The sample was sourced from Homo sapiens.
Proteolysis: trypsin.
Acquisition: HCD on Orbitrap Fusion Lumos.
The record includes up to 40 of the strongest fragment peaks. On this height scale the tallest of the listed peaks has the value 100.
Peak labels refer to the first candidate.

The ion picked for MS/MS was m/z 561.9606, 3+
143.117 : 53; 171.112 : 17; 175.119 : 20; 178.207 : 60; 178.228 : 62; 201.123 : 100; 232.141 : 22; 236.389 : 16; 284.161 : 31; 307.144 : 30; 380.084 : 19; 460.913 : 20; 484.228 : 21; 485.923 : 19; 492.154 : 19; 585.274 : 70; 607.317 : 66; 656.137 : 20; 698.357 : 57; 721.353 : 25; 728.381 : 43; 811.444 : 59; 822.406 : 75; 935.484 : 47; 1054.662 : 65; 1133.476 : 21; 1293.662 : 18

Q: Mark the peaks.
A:
y1+ +R: 175.119
y2+ +G: 232.141
y4+ +HD: 484.228
y5+ +T: 585.274
y6+ +L: 698.357
y7+ +L: 811.444
y11++: 607.317
y12++ +K(gg): 728.381
y12+++: 485.923
a2+: 201.123

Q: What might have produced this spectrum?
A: DIK(gg)SDSILLTHDGR
P(correct): 0.99
Not ruled out: none